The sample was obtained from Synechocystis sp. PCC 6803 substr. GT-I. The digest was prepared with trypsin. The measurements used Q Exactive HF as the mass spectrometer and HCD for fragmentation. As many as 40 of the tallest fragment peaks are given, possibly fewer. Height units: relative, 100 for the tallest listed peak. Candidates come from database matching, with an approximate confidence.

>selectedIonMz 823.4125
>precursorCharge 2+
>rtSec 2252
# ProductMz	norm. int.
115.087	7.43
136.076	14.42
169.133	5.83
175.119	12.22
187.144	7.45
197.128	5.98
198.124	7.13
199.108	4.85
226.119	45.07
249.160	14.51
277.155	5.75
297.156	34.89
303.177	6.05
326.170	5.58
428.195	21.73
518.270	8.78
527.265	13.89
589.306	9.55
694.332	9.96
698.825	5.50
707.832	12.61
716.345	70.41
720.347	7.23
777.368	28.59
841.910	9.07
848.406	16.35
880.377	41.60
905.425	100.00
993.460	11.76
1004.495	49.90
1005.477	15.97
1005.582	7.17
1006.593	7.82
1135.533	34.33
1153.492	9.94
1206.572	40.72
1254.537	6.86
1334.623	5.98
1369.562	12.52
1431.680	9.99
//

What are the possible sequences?
LTPQAMVGAGMASQQR - 0.99

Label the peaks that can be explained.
{"y1": 175.119, "a2": 187.144, "b2-H2O": 197.128, "int. PQ-CO": 198.124, "int. TP": 199.108, "int. PQ": 226.119, "int. PQA": 297.156, "y2": 303.177, "int. PQAM": 428.195, "y4": 518.270, "int. PQAMV": 527.265, "y5": 589.306, "y14-NH3^2": 707.832, "y14^2": 716.345, "y6": 720.347, "y7": 777.368, "y8": 848.406, "y9": 905.425, "y10": 1004.495, "y11": 1135.533, "y12": 1206.572, "y13": 1334.623, "y14": 1431.680}

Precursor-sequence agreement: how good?
The calculated value is m/z 823.4111, and the resulting error is +1.7 ppm.

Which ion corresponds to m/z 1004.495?
At m/z 1004.495 the ion is y10, which denotes the last 10 residues (VGAGMASQQR), charge 1+.

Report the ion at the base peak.
The peak at m/z 905.425 belongs to y9, i.e. the last 9 residues (GAGMASQQR), charge 1+.

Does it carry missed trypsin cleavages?
None were missed.